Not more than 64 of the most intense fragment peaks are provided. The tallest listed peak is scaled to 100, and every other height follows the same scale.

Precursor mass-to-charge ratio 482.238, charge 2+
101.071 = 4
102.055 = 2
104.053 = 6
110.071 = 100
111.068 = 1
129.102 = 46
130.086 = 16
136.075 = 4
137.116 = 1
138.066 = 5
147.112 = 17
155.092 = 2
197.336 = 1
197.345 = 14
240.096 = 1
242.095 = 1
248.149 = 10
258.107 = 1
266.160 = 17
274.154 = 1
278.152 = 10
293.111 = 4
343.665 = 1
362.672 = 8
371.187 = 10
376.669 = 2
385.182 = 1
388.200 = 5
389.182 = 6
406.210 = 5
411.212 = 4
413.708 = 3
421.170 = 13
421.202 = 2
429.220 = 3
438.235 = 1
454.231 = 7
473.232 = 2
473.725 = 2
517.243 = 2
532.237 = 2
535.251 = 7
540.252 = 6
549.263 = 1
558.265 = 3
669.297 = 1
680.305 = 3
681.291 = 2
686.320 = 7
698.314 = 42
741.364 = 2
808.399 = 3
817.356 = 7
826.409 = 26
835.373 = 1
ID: HKYEQMK, 99%
Formula: C42H66N12O12S
Source protein: Gamma-taxilin (TXLNG, Q9NUQ3)
Measured neutral mass: 962.461 Da
Peak annotations:
mz,ion
101.07,Q immonium
102.06,E immonium
104.05,M immonium
110.07,H immonium
129.10,y1-H2O
130.09,y1-NH3
136.08,Y immonium
147.11,y1
240.10,EQ-H2O internal
248.15,b2-H2O
258.11,EQ internal
266.16,b2
278.15,y2
293.11,YE internal
343.67,b5^2+
388.20,y3-H2O
389.18,y3-NH3
406.21,y3
411.21,b3-H2O
413.71,y6^2+
421.17,YEQ internal
429.22,b3
473.23,precursor-H2O^2+
473.73,precursor-NH3^2+
517.24,y4-H2O
535.25,y4
540.25,b4-H2O
549.26,KYEQ internal
558.27,b4
669.30,b5-NH3
680.31,y5-H2O
681.29,y5-NH3
686.32,b5
698.31,y5
808.40,y6-H2O
817.36,b6
826.41,y6

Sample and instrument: The sample analysed here came from Homo sapiens. Recorded for this sample: strain: HEK293; material: cells; extract: total proteome; method: SILAC labelling; fraction: 11. Proteolysis was carried out with trypsin. How were the ions fragmented? By HCD.